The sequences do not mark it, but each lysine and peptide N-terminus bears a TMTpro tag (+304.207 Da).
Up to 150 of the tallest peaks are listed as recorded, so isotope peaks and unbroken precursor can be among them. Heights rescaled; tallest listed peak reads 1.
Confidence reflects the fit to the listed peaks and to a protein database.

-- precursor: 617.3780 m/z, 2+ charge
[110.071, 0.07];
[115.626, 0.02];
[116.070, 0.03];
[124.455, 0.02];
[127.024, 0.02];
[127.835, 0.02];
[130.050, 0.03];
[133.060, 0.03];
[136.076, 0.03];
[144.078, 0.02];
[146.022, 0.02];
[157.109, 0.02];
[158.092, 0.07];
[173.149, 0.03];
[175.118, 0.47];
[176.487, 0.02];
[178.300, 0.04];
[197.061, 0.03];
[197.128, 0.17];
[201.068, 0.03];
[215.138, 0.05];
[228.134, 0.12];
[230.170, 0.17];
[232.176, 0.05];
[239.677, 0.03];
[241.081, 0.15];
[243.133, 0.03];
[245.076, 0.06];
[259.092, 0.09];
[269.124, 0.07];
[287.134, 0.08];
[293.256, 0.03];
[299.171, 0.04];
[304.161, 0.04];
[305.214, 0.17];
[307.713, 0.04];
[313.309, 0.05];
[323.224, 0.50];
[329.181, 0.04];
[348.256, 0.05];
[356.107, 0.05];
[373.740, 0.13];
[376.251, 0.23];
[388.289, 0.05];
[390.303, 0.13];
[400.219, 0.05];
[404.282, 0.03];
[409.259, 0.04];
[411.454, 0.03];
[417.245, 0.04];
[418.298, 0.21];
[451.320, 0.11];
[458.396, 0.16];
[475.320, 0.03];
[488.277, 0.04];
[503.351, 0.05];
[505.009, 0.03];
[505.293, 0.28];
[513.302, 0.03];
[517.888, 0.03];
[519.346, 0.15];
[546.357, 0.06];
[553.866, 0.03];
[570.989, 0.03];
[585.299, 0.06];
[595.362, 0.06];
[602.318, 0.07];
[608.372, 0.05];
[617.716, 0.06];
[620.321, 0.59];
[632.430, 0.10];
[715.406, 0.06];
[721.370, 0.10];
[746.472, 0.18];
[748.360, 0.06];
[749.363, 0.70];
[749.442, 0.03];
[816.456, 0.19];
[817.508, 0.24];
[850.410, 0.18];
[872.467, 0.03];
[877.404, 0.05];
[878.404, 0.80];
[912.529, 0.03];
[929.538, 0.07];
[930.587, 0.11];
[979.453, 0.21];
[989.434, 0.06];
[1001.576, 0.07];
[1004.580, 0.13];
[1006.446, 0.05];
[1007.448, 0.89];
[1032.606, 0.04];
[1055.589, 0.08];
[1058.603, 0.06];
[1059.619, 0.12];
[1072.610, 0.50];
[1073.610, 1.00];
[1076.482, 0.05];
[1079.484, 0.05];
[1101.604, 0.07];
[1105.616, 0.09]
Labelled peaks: y1 175.118 | b5 817.508 | b1 418.298 | y7 816.456 | b4 746.472 | tag ion 305.214 | b2 519.346 | a1 390.303 | b6 930.587 | b3 632.430 | y2-NH3 287.134 | y1-NH3 158.092 | y5 602.318 | y6 715.406 | y5-NH3 585.299 | y3-NH3 400.219 | parent-H2O 2+ 608.372 | y3 417.245 | int INA 299.171 | y4 488.277 | y2 304.161 | int TIN 329.181 | y1-H2O 157.109
Call: LTINALER
Match confidence: 0.99
Mods: only the fixed ones
Elemental formula: C48[13C]7H97N13[15N]2O16
Calculated monoisotopic mass: 1232.7413 Da
Mass error: +0.1 ppm
Intensity explained: 21%
Backbone bonds with an ion: 7 of 7
From protein: Obscurin (Obscn, A2AAJ9)
Residues: 3404-3411
Protein's organism: Mus musculus

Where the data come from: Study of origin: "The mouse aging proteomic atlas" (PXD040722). The sample is from Mus musculus. Conditions of this sample: strain: C57BL/6J; genotype: wild type; mixed in run: ages 6, 15, 24 and 30 months. The digest was prepared with trypsin. Mass spectrometer: Orbitrap Fusion Lumos.